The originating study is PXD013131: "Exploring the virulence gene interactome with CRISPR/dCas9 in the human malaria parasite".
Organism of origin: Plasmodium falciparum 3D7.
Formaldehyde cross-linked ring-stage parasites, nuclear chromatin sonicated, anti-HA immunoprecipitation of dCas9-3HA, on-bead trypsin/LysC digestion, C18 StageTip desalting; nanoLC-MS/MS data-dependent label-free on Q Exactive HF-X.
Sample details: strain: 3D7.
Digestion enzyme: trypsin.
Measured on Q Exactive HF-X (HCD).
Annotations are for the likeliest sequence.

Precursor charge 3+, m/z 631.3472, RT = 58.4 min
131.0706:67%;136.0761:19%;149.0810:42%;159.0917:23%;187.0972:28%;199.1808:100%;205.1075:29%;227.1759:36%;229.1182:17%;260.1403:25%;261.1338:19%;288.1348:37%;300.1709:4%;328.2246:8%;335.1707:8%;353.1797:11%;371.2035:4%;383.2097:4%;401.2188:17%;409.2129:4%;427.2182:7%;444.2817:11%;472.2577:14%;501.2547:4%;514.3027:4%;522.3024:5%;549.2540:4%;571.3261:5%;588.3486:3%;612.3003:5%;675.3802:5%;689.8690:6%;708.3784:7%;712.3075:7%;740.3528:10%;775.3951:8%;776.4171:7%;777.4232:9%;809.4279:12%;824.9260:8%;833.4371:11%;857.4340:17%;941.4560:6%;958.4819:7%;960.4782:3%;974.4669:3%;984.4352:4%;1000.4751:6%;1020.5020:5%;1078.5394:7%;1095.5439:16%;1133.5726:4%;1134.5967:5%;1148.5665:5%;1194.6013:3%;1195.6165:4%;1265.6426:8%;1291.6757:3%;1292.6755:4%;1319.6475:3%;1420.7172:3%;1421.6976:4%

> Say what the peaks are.
159.09: imm. W; 199.18: a2; 227.18: b2; 229.12: y2-NH3; 328.22: b3; 383.21: internal-ITW-H2O; 401.22: internal-ITW; 472.26: internal-TWLA; 514.30: b4; 612.30: internal-PKQEE; 689.87: y12^2+; 740.35: internal-PKQEEQ; 824.93: y14-NH3^2+; 833.44: y14^2+; 857.43: y7; 941.46: y8-NH3; 958.48: y8; 1095.54: y9; 1194.60: y10; 1265.64: y11

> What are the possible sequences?
IITWLAVHTPKQEEQV
Reliability: 99%

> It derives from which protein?
Prodrug activation and resistance esterase (PF3D7_0709700, Q8IBZ2), residues 353 to 368.